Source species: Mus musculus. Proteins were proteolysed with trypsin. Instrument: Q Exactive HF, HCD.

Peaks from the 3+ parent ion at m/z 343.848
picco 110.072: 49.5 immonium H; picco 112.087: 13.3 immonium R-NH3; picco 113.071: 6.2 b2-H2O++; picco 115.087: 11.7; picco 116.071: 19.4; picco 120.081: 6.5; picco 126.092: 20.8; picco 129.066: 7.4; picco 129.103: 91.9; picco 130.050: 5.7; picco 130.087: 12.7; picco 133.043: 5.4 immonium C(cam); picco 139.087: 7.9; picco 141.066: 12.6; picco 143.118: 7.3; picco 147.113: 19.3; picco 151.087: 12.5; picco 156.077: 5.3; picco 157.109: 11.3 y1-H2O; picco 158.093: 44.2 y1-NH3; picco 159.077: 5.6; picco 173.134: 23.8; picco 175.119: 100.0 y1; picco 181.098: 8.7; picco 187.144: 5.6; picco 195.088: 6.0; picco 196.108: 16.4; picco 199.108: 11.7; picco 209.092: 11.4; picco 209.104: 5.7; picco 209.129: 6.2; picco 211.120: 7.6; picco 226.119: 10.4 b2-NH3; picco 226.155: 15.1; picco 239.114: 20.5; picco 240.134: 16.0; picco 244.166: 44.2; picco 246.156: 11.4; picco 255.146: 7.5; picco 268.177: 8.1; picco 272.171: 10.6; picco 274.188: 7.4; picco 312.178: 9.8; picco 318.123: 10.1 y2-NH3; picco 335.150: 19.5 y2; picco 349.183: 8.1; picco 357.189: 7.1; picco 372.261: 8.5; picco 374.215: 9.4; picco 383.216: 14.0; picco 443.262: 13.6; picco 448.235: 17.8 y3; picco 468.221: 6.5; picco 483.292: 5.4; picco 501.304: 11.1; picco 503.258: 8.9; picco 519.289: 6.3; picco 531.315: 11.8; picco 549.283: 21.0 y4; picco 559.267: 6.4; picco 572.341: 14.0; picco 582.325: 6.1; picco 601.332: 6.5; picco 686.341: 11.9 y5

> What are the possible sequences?
NKTHTLC(+57.02)R
Estimated probability: 0.98

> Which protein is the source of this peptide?
Large ribosomal subunit protein eL37 (Rpl37, Q9D823), residues 13 to 20.

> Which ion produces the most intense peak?
The peak at m/z 175.119 belongs to y1, i.e. the last residue (R), charge 1+.

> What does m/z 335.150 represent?
m/z 335.150 is labelled y2, which refers to the last 2 residues (CR), charge 1+.

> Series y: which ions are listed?
y1, y2, y3, y4 and y5.